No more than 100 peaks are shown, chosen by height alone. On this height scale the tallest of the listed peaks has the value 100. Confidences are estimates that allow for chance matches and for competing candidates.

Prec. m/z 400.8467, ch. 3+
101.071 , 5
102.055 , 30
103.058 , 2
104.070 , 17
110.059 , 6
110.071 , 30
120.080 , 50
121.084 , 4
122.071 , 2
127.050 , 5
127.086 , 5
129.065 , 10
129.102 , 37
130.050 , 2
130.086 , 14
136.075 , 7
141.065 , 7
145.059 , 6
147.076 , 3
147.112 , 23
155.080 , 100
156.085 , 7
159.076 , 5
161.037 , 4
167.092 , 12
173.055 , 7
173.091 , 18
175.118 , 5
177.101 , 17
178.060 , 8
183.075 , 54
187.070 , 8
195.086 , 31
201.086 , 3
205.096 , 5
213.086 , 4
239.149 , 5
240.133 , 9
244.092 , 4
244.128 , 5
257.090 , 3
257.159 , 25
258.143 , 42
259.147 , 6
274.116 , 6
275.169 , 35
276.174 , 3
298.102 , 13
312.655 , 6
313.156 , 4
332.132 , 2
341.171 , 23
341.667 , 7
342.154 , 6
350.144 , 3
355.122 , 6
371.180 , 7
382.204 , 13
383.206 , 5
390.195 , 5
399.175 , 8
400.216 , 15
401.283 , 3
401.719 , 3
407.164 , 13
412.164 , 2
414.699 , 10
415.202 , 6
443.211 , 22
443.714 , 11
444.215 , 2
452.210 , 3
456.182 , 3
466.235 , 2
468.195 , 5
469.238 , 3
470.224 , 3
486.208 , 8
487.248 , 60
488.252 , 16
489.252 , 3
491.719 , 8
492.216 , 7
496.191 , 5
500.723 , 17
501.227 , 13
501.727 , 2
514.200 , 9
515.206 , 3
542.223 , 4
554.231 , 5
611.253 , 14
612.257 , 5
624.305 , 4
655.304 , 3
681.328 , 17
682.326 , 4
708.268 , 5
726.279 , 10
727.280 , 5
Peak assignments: y1 +K at 147.11, y2 +Q at 275.17, y3 +D at 390.20, y4 +P at 487.25, y4++ at 244.13, y5 +H at 624.31, y5++ at 312.66, y6 +G at 681.33, y6++ at 341.17, y7++ +F at 414.70, y8++ +G at 443.21, y9++ +D at 500.72, b2 +EA at 201.09, y1-H2O at 129.10, y1-NH3 at 130.09, y2-H2O at 257.16, y2-NH3 at 258.14, y4-H2O at 469.24, y4-NH3 at 470.22, y9-H2O++ at 491.72, b2-H2O at 183.08, b3-H2O at 298.10, b4-H2O at 355.12, a1 at 102.06, a2 at 173.09, internal DG-CO at 145.06, internal AD-CO at 159.08, internal GH-CO at 167.09, internal DG at 173.06, internal GF-CO at 177.10, internal AD at 187.07, internal GH at 195.09, internal GF at 205.10, internal PD at 213.09, internal DQ at 244.09, internal FGH at 342.15, internal HPD at 350.14, internal GFGH at 399.18, internal GHPD at 407.16, immonium Q at 101.07, immonium H at 110.07, immonium F at 120.08, a1 isotope at 103.06, immonium F isotope at 121.08, y2-NH3 isotope at 259.15, y2 isotope at 276.17, y5++ isotope at 313.16, y6++ isotope at 341.67, y7++ isotope at 415.20, y8++ isotope at 443.71, y8++ 2nd isotope at 444.22, y4 isotope at 488.25, y4 2nd isotope at 489.25, y9-H2O++ isotope at 492.22, y9++ isotope at 501.23, y9++ 2nd isotope at 501.73, y6 isotope at 682.33
Rank 1: EADGFGHPDQK (0.99)
Molecular formula: C51H73N15O19; Monoisotopic mass: 1199.5207 Da; Explained intensity: 69%; Cleavages seen: 9 of 10; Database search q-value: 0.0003; Residues whose order the peaks leave open: E1-A2

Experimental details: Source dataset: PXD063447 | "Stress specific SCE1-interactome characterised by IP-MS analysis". Organism of origin: Arabidopsis thaliana. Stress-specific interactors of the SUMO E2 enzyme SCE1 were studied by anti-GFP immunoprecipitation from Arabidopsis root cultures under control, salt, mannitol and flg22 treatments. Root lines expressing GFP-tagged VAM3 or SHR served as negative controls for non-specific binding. Conditions of this sample: material: root culture anti-GFP immunoprecipitate; genotype: pMDS1-SHR (GFP negative control line). enzyme=trypsin. The experiment used Q Exactive as its mass spectrometer.